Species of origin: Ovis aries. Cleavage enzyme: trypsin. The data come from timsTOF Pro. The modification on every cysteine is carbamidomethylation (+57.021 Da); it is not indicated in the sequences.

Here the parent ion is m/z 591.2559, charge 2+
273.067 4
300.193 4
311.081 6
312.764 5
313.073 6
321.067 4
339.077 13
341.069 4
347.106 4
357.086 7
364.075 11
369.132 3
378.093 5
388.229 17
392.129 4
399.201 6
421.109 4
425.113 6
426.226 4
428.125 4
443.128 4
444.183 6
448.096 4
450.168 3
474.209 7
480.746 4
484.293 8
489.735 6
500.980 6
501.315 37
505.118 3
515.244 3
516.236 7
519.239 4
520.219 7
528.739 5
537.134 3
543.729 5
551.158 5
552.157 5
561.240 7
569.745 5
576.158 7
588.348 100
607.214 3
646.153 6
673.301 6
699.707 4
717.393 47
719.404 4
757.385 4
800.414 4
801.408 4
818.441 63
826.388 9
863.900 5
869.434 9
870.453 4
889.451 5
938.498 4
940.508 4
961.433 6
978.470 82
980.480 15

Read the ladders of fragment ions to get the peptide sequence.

The neutral mass calculated from the precursor m/z 591.2559 and charge 2+ is 1180.497 Da.

y ladder, read from the C-terminal end, beginning with water plus a proton (19.018):
y(n) 388.229: +369.211 = residues left unassigned
y(n) 501.315: +113.086 = L/I
y(n) 588.348: +87.033 = S
y(n) 717.393: +129.045 = E
y(n) 818.441: +101.048 = T
y(n) 978.470: +160.029 = C(+57.02)
Last y ion to MH+: 203.03 = C(+57.02) with the terminal +43.01

These singly charged ions give only part of the sequence: [+43.0058]-CCTESL<369.211>. Read L as L or I.

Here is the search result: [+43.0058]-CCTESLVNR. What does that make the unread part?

369.211 = VNR (calculated 369.212)
Whole peptide: calculated 1180.496 Da, measured 1180.497.

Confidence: 0.90
Fragment assignments:
| m/z | ion |
|---|---|
| 300.193 | int(SLV) |
| 364.075 | b2 |
| 388.229 | y3 |
| 484.293 | y4-17 |
| 489.735 | y8^2 |
| 501.315 | y4 |
| 576.158 | b4-18 |
| 588.348 | y5 |
| 717.393 | y6 |
| 801.408 | y7-17 |
| 818.441 | y7 |
| 961.433 | y8-17 |
| 978.470 | y8 |